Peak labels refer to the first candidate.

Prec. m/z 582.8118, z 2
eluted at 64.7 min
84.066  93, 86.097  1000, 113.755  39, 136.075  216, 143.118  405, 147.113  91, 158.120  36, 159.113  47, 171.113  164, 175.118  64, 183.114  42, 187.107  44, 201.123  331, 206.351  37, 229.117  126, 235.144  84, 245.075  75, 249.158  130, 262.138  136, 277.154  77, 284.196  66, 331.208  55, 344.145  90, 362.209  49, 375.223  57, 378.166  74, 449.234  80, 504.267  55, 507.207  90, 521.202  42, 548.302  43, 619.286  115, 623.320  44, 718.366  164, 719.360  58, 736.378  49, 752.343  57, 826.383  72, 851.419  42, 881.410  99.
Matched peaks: 147.113 = y(1) +K, 262.138 = y(2) +D, 375.223 = y(3) +I, 504.267 = y(4) +E, 619.286 = y(5) +D, 718.366 = y(6) +V, 881.410 = y(7) +Y, 171.113 = b(2) +GI, 284.196 = b(3) +I, 143.118 = a(2), 201.123 = internal ID-28, 229.117 = internal ID, 245.075 = internal DE, 249.158 = internal IY-28, 277.154 = internal IY, 344.145 = internal VDE, 378.166 = internal YVD, 507.207 = internal YVDE, 86.097 = Imm-L/I, 136.075 = Imm-Y
Hits: {"GIIYVDEIDK": "99%"}
PTMs: none
Calculated monoisotopic mass: 1163.6074 Da
Precursor error: +1.4 ppm
Intensity explained: 77%
Cleavages seen: 8 of 9
Taxon: Streptococcus pneumoniae
Observed mass: 1163.609 Da
Stretches of unproven order: G1-I2

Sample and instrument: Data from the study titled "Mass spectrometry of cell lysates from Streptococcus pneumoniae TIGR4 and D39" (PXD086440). Species listed for the study: Streptococcus pneumoniae TIGR4 and Streptococcus pneumoniae D39. Sample details: strain: TIGR4; genotype: wild type; material: cell lysate; extract: size-exclusion fractions 4-5, >10 kDa, SDS-PAGE band. The digesting enzyme was trypsin. Data acquired on Q Exactive HF.